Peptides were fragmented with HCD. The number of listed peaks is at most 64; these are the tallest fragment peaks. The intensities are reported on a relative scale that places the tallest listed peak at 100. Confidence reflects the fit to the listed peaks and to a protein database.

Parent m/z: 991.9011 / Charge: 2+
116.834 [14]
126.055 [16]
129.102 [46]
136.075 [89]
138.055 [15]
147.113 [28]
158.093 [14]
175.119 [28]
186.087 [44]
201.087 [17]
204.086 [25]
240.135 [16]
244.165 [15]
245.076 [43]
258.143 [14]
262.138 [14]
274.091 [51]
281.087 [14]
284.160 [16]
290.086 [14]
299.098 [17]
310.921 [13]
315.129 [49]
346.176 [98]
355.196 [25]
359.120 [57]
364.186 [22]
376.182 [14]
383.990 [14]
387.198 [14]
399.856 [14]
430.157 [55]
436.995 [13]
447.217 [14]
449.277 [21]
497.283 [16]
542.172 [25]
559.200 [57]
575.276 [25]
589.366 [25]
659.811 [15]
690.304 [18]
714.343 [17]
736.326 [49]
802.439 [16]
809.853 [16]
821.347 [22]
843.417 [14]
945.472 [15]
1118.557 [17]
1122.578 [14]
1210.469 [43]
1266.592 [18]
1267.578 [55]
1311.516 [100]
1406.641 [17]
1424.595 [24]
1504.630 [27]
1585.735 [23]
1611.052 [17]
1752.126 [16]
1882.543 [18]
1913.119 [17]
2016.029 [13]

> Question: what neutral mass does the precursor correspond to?
Taking the proton mass 1.00728 off the m/z and then multiplying by 2 gives 1981.788 Da.

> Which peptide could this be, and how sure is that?
DENAEITEEMMDQANDK (0.99)

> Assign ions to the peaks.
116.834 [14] none
126.055 [16] none
129.102 [46] y_1-H2O
136.075 [89] none
138.055 [15] none
147.113 [28] y_1
158.093 [14] none
175.119 [28] none
186.087 [44] none
201.087 [17] none
204.086 [25] none
240.135 [16] none
244.165 [15] none
245.076 [43] b_2
258.143 [14] none
262.138 [14] y_2
274.091 [51] none
281.087 [14] none
284.160 [16] none
290.086 [14] none
299.098 [17] none
310.921 [13] none
315.129 [49] int(ENA)
346.176 [98] none
355.196 [25] none
359.120 [57] b_3
364.186 [22] none
376.182 [14] y_3
383.990 [14] none
387.198 [14] none
399.856 [14] none
430.157 [55] b_4
436.995 [13] none
447.217 [14] y_4
449.277 [21] none
497.283 [16] none
542.172 [25] b_5-NH3
559.200 [57] b_5
575.276 [25] y_5
589.366 [25] none
659.811 [15] none
690.304 [18] y_6
714.343 [17] none
736.326 [49] none
802.439 [16] none
809.853 [16] none
821.347 [22] y_7
843.417 [14] none
945.472 [15] none
1118.557 [17] none
1122.578 [14] none
1210.469 [43] y_10
1266.592 [18] none
1267.578 [55] none
1311.516 [100] y_11
1406.641 [17] none
1424.595 [24] y_12
1504.630 [27] none
1585.735 [23] none
1611.052 [17] none
1752.126 [16] none
1882.543 [18] none
1913.119 [17] none
2016.029 [13] none

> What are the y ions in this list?
y1, y2, y3, y4, y5, y6, y7, y10, y11 and y12.

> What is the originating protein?
Hsc70-interacting protein (ST13, P50502), residues 101 to 117.